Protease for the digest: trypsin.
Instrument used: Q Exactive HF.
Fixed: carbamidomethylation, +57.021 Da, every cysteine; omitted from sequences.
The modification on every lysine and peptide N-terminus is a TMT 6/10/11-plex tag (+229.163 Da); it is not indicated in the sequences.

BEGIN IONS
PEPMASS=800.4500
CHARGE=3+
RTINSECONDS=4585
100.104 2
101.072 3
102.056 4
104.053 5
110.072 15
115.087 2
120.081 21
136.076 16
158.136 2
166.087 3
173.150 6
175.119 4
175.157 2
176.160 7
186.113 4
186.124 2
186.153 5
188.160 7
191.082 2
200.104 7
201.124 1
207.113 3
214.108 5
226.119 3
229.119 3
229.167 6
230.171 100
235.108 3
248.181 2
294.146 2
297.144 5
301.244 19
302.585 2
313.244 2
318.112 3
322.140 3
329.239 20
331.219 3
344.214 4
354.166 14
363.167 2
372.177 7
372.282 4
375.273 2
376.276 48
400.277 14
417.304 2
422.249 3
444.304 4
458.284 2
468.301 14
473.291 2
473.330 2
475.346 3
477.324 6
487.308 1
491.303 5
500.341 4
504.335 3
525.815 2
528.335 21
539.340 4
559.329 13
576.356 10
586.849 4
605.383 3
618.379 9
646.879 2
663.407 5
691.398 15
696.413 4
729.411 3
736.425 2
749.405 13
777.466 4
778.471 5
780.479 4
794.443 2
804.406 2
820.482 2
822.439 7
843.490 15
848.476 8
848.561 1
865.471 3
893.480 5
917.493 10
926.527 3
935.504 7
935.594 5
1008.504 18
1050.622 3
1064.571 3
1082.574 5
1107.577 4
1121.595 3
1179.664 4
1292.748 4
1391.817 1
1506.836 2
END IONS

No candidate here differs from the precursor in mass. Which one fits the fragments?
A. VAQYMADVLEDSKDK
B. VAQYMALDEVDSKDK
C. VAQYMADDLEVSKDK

The answer is A.

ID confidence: 0.90
Interpreted peaks: y1 = 376.276 | y2 = 491.303 | y3 = 848.561 | y4 = 935.594 | y4++ = 468.301 | y5 = 1050.622 | y5++ = 525.815 | y6 = 1179.664 | y7 = 1292.748 | y7++ = 646.879 | y8 = 1391.817 | y8++ = 696.413 | y9 = 1506.836 | b1 = 329.239 | b2 = 400.277 | b3 = 528.335 | b4 = 691.398 | b5 = 822.439 | b6 = 893.480 | b7 = 1008.504 | b8 = 1107.577 | y2-H2O = 473.291 | a1 = 301.244 | a2 = 372.282 | a3 = 500.341 | a4 = 663.407 | parent-H2O+++ = 794.443 | int MAD = 318.112 | int AQY = 363.167 | immonium Q = 101.072 | immonium E = 102.056 | immonium M = 104.053 | immonium Y = 136.076 | whole tag = 230.171